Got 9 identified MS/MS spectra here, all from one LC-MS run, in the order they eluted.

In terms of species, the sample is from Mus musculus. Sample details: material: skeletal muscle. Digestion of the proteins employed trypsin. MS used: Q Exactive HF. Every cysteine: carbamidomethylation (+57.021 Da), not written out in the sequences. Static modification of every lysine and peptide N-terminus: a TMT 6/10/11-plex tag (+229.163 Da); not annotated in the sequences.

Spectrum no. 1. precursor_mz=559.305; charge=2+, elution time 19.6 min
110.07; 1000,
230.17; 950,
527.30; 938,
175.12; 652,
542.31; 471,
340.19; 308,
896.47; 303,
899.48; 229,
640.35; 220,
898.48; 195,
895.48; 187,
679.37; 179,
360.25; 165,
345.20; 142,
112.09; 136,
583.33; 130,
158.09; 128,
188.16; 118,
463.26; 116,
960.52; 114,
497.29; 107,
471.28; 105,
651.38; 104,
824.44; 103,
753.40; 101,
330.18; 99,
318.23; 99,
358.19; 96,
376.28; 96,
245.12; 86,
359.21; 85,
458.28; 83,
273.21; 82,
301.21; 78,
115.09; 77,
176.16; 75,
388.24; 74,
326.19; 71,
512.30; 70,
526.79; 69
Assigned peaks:
* 110.07 = imm. H
* 230.17 = tag ion
* 527.30 = precursor-CH4SO++
* 175.12 = y1
* 542.31 = b4-CH4SO
* 679.37 = b5-CH4SO
* 360.25 = a2
* 112.09 = imm. R-NH3
* 583.33 = y5
* 158.09 = y1-NH3
* 471.28 = b3-CH4SO
* 753.40 = y7-CH4SO
* 245.12 = y2-NH3
* 273.21 = a1
* 301.21 = b1
* 388.24 = b2
* 512.30 = y4
Call: ASM[Oxidation]AHISR [99%]

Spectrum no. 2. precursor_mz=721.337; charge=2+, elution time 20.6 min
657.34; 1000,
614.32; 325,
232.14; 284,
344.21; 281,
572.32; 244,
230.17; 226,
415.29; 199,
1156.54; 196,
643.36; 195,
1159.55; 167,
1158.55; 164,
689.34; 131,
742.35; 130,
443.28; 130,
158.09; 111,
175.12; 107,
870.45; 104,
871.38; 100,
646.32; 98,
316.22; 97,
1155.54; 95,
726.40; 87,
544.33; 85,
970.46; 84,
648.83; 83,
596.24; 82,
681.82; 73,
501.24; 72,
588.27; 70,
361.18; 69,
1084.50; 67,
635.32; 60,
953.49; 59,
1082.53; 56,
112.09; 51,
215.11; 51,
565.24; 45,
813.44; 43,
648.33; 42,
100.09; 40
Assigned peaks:
* 232.14 = y2
* 344.21 = b1
* 572.32 = b3
* 230.17 = tag ion
* 415.29 = a2
* 643.36 = b4
* 689.34 = precursor-CH4SO++
* 443.28 = b2
* 158.09 = y1-NH3
* 175.12 = y1
* 870.45 = b7-CH4SO
* 316.22 = a1
* 726.40 = b5-CH4SO
* 544.33 = a3
* 501.24 = y5-CH4SO
* 588.27 = y6-CH4SO
* 361.18 = y3
* 112.09 = imm. R-NH3
* 215.11 = y2-NH3
* 565.24 = y5
* 813.44 = b6-CH4SO
Call: NVEAM[Oxidation]SGM[Oxidation]EGR [99%]

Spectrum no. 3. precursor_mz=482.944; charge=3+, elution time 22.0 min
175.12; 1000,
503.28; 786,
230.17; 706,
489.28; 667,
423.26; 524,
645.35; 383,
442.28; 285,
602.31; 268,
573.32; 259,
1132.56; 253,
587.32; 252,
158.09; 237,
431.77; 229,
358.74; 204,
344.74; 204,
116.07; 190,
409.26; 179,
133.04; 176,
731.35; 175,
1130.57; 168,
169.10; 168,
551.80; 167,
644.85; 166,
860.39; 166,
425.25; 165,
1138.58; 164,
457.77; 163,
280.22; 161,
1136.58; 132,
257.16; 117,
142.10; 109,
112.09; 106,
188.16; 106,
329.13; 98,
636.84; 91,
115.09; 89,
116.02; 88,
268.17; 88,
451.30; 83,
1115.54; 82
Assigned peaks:
* 175.12 = y1
* 503.28 = b4++
* 230.17 = tag ion
* 423.26 = b3++
* 442.28 = y4
* 602.31 = y5
* 587.32 = b6++
* 158.09 = y1-NH3
* 358.74 = b2++
* 133.04 = imm. C(cam)
* 731.35 = y6
* 169.10 = internal PA
* 551.80 = b5++
* 860.39 = y7
* 425.25 = y4-NH3
* 257.16 = y2-NH3
* 112.09 = imm. R-NH3
* 329.13 = internal CPA
* 268.17 = internal PAV
Call: KEECPAVR [99%]

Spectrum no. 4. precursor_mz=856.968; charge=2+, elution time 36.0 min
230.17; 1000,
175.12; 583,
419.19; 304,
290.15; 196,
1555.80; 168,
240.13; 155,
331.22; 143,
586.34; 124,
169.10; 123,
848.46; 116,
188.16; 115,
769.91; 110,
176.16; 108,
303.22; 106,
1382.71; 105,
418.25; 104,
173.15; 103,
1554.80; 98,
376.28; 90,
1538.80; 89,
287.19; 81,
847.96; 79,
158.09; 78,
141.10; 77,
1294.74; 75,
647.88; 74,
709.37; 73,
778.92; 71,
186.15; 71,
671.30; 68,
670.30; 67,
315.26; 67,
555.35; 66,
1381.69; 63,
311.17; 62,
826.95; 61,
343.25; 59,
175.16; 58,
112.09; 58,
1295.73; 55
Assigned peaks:
* 230.17 = tag ion
* 175.12 = y1
* 419.19 = y3
* 290.15 = y2
* 331.22 = b1
* 848.46 = precursor-NH3++
* 769.91 = b10++
* 303.22 = a1
* 1382.71 = y10
* 418.25 = b2
* 1538.80 = b10
* 847.96 = precursor-H2O++
* 158.09 = y1-NH3
* 1294.74 = b8
* 647.88 = b8++
* 709.37 = b5
* 112.09 = imm. R-NH3
Call: TSFGSLKDEDR [99%]

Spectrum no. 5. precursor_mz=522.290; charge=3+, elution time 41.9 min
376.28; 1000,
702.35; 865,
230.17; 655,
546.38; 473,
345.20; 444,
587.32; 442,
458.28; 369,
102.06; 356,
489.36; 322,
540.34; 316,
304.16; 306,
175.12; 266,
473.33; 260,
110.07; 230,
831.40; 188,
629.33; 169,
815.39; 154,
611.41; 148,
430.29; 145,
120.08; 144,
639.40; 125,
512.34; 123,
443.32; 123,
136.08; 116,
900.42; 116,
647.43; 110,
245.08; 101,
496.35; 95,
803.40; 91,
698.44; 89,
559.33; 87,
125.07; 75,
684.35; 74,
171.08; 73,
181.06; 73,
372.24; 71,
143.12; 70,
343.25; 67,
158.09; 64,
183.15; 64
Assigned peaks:
* 376.28 = y1
* 702.35 = b4
* 230.17 = tag ion
* 546.38 = y3
* 345.20 = b1
* 587.32 = b3
* 458.28 = b2
* 102.06 = imm. E
* 489.36 = y2
* 831.40 = b5
* 430.29 = a2
* 900.42 = b6-H2O
* 647.43 = y4
* 245.08 = internal ED
* 803.40 = a5
* 559.33 = a3
* 684.35 = b4-H2O
Call: DIEDESTGLK [99%]

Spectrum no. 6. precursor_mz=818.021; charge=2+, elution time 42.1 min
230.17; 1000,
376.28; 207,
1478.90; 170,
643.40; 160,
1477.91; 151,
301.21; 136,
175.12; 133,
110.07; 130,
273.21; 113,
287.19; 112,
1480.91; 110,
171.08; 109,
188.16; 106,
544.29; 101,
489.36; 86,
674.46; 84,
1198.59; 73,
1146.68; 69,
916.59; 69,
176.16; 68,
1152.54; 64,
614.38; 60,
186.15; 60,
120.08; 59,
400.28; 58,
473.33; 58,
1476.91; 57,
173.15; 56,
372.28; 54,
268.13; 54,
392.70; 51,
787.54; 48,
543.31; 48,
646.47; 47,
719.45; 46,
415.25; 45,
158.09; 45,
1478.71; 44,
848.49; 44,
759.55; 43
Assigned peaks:
* 230.17 = tag ion
* 376.28 = y1
* 489.36 = y2
* 674.46 = b2
* 1146.68 = b6
* 916.59 = b4
* 787.54 = b3
* 646.47 = a2
* 719.45 = y4
* 848.49 = y5
* 759.55 = a3
Call: SKIETELK [99%]

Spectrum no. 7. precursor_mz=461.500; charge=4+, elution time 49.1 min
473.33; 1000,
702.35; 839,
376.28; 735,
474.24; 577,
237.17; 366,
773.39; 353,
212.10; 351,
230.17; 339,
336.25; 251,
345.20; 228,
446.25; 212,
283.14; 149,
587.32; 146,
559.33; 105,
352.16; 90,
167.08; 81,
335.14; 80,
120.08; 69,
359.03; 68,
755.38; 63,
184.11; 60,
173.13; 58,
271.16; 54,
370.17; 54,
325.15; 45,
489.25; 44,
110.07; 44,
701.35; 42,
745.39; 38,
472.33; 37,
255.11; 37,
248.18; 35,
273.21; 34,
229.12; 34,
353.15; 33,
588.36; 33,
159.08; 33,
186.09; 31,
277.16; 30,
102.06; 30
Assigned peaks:
* 473.33 = y2
* 702.35 = b4
* 376.28 = y1
* 474.24 = b2
* 237.17 = y2++
* 773.39 = b5
* 212.10 = internal PN
* 230.17 = tag ion
* 345.20 = b1
* 446.25 = a2
* 283.14 = internal APN
* 587.32 = b3
* 559.33 = a3
* 755.38 = b5-H2O
* 184.11 = internal PN-CO
* 370.17 = internal PNAS
* 745.39 = a5
* 229.12 = internal ID
* 588.36 = y3
* 159.08 = internal AS
* 186.09 = internal NA
* 102.06 = imm. E
Call: DEIDAPNASLDPK [90%]

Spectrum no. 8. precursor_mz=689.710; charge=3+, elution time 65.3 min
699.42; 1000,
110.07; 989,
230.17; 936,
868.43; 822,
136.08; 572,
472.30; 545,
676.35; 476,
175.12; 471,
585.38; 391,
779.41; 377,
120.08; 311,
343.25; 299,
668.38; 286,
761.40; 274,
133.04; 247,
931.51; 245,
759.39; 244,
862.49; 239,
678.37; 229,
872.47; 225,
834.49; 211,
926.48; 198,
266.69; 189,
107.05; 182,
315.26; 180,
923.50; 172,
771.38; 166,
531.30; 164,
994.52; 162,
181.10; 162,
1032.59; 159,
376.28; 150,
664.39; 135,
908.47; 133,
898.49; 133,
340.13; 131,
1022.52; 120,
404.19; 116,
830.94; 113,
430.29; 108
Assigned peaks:
* 230.17 = tag ion
* 676.35 = b4
* 175.12 = y1
* 343.25 = b1
* 668.38 = precursor-CH4SO+++
* 759.39 = b5-CH4SO
* 872.47 = b6-CH4SO
* 266.69 = y2++
* 315.26 = a1
* 1032.59 = y6
* 430.29 = b2
Call: LSMDM[Oxidation]LVLEEEKR [90%]

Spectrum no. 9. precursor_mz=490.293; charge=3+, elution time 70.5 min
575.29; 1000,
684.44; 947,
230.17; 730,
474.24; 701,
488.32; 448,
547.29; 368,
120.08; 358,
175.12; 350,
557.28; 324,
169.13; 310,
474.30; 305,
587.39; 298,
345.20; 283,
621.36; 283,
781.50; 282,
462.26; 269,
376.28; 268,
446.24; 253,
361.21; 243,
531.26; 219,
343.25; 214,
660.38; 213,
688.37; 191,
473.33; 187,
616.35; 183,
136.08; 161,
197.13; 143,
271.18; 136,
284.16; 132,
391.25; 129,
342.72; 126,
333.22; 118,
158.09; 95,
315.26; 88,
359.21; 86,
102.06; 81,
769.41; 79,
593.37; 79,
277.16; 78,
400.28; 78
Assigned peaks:
* 575.29 = b3
* 684.44 = y6
* 230.17 = tag ion
* 474.24 = b2
* 488.32 = y4
* 547.29 = a3
* 175.12 = y1
* 557.28 = b3-H2O
* 169.13 = internal PV-CO
* 587.39 = y5
* 345.20 = b1
* 781.50 = y7
* 446.24 = a2
* 660.38 = a4
* 688.37 = b4
* 197.13 = internal PV
* 271.18 = y2-NH3
* 284.16 = internal PVS
* 391.25 = y7++
* 342.72 = y6++
* 158.09 = y1-NH3
* 102.06 = imm. E
Call: DETIPPVSLLR [99%]